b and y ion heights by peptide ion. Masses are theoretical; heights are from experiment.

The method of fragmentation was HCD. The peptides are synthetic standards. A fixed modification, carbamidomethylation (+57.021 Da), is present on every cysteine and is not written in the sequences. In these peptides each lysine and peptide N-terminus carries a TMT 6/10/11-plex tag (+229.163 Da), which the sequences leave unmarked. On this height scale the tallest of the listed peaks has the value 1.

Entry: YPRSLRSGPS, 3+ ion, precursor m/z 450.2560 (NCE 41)
203.10:0.51 <y2>
260.12:0.06 <y3>
323.70:0.20 <b3(2+)>
347.16:0.02 <y4>
367.21:0.11 <b4(2+)>
393.23:1.00 <b1>
423.76:0.12 <b5(2+)>
478.77:0.20 <y9(2+)>
490.29:0.03 <b2>
501.81:0.03 <b6(2+)>
503.26:0.12 <y5>
545.32:0.03 <b7(2+)>
616.34:0.29 <y6>
703.37:0.46 <y7>
846.50:0.06 <b5>

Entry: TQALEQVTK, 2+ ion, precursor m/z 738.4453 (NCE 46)
331.22:0.65 <b1>
376.28:0.37 <y1>
459.28:1.00 <b2>
477.32:0.39 <y2>
530.31:0.87 <b3>
576.39:0.13 <y3>
643.40:0.40 <b4>
704.45:0.08 <y4>
772.44:0.40 <b5>
833.49:0.05 <y5>
900.50:0.18 <b6>
946.58:0.02 <y6>
999.57:0.02 <b7>
1017.61:0.01 <y7>

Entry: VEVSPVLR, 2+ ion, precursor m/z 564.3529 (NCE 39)
175.12:1.00 <y1>
288.20:0.09 <y2>
329.24:0.28 <b1>
387.27:0.02 <y3>
458.28:0.67 <b2>
484.32:0.17 <y4>
557.35:0.44 <b3>
571.36:0.13 <y5>
644.38:0.91 <b4>
670.42:0.26 <y6>
741.43:0.09 <b5>
799.47:0.25 <y7>
840.50:0.23 <b6>